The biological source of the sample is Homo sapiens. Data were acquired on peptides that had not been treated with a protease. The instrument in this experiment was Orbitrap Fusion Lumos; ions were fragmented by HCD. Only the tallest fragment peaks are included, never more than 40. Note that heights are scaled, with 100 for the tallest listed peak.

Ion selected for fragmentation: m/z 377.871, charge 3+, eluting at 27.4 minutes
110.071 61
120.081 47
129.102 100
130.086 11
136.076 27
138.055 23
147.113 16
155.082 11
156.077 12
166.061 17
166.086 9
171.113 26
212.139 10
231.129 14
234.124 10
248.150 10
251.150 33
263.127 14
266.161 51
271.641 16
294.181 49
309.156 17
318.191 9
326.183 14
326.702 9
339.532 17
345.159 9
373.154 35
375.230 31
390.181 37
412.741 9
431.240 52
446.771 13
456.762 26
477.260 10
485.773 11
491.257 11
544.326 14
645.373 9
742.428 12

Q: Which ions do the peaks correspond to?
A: y1 +F 166.09 | y2 +K 294.18 | y3 +H 431.24 | y4 +I 544.33 | y5 +T 645.37 | y6 +P 742.43 | b3 +KM(+15.99)N 390.18 | b2-CH4SO 212.14 | b3-CH4SO 326.18 | b3-NH3 373.15 | imm(H) 110.07 | imm(F) 120.08

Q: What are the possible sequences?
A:
1) KM(+15.99)NPTIHKF - firm

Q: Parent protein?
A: Tryptophan 2,3-dioxygenase (TDO2, P48775), residues 380 to 388.